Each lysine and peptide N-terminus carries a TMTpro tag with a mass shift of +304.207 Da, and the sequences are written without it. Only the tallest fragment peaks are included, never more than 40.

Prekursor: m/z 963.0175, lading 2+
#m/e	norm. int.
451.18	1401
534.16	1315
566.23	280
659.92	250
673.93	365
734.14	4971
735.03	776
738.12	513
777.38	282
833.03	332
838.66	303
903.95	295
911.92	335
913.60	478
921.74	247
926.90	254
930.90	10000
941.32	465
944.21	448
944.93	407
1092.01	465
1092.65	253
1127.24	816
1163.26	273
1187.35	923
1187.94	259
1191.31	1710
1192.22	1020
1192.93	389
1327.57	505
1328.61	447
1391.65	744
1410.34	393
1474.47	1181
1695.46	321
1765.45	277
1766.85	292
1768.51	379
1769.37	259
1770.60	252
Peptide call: GGN(deam)GM(ox)PSGLVPADK, probability 0.70
Measured neutral mass: 1924.020 Da
Identified fragments:
451.18 → y1
534.16 → b3
566.23 → y2
734.14 → y4
735.03 → y4 13C
738.12 → b5
833.03 → y5
1187.35 → y9
1191.31 → b10
1192.22 → b10 13C
1391.65 → y11
1474.47 → b13

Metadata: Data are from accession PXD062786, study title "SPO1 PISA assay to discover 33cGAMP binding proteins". The material is from Bacillus phage SPO1. Infected lysate plus ligand (200 µM) heated 48–58 °C; soluble fraction reduced, alkylated, precipitated, trypsin/LysC digested, TMTpro 16-plex labelled, pooled, high-pH fractionated (6); Orbitrap Eclipse with FAIMS, 180-min nanoLC, SPS-MS3 quantification. Proteins were digested with trypsin. Instrument = Orbitrap Eclipse; fragmentation = CID. Fragment m/z values are accurate only to about 0.5.